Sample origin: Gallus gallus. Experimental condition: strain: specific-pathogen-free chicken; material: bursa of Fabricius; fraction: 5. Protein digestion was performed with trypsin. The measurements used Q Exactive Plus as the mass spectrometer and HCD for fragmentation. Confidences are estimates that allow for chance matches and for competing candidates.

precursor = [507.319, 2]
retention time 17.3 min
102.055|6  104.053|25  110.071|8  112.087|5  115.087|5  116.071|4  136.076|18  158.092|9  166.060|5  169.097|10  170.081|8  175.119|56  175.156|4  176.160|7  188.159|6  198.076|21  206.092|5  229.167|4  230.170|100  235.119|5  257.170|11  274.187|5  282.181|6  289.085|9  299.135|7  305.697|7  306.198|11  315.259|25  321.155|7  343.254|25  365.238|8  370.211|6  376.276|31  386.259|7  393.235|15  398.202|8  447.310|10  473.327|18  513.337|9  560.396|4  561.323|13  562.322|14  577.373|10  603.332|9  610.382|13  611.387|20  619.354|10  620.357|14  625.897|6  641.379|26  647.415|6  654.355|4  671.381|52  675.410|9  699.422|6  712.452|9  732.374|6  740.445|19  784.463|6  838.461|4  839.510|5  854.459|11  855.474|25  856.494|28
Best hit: [TMT6plex]-LPSNVVR
ID confidence: fair, 75%
Observed mass: 1012.623 Da
Annotation:
112.087 → imm. R-NH3
158.092 → y1-NH3
175.119 → y1
230.170 → whole tag
274.187 → y2
299.135 → internal PSN
315.259 → a1
343.254 → b1
398.202 → internal PSNV
641.379 → b4
654.355 → y6-NH3
671.381 → y6
712.452 → a5
740.445 → b5
839.510 → b6